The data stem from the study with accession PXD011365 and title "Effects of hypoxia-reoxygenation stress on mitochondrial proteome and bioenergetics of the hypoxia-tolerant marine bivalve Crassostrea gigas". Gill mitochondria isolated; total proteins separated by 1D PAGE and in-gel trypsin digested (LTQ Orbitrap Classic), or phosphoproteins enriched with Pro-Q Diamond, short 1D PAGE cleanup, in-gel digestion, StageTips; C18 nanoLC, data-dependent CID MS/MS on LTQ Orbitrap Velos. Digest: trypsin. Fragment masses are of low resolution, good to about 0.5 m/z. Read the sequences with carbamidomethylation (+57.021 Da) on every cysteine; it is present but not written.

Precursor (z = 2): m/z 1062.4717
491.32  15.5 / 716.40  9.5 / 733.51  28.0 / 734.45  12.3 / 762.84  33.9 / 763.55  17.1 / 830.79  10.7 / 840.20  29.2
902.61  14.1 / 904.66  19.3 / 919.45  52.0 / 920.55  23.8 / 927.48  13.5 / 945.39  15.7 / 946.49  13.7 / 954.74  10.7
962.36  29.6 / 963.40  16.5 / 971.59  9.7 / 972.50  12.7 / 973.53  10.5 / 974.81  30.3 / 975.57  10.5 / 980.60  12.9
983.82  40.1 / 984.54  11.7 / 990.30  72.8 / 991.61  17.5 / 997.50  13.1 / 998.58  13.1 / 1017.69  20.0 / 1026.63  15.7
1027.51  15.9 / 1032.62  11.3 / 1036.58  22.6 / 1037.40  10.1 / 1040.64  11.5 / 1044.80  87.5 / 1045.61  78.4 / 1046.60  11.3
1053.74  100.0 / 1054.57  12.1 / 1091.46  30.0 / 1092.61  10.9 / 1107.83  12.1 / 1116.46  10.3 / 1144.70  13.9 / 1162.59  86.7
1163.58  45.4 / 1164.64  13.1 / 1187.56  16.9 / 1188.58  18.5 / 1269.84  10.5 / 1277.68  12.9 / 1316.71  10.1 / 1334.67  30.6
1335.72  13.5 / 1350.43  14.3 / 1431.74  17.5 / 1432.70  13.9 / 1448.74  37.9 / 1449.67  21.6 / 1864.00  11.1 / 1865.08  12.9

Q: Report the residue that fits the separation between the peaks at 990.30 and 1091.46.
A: Observed 101.16, residue mass 101.05, matched to threonine (T).

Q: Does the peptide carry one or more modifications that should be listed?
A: No modifications to list.

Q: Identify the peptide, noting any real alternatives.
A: ASGTETENGDATAGENKTENK
Assignment confidence: 0.99
Other candidates: none in contention

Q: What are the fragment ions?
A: y(4) 491.32, y(6) 733.51, y(6) iso1 734.45, y(16) 2+ 840.20, y(17) 2+ 904.66, y(8) 919.45, y(8) iso1 920.55, b(10)-NH3 945.39, b(10) 962.36, b(10) iso1 963.40, y(9)-H2O 972.50, y(19) 2+ 983.82, y(9) 990.30, parent-H2O 2+ 1053.74, y(10) 1091.46, y(10) iso1 1092.61, b(12)-H2O 1116.46, y(11) 1162.59, y(11) iso1 1163.58, b(13)-H2O 1187.56, b(13)-NH3 1188.58, y(12) 1277.68, y(13)-H2O 1316.71, y(13) 1334.67, y(13) iso1 1335.72, y(14)-NH3 1431.74, y(14)-NH3 iso1 1432.70, y(14) 1448.74, y(14) iso1 1449.67

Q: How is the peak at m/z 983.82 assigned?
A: m/z: 983.82 | Ion: y(19) 2+ | Description: the last 19 residues (GTETENGDATAGENKTENK), charge 2+

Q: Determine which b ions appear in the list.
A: b10.

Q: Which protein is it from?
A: XK-related protein (CGI_10026220, K1QE53), residues 447 to 467.

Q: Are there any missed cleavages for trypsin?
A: 1 skipped, after K17.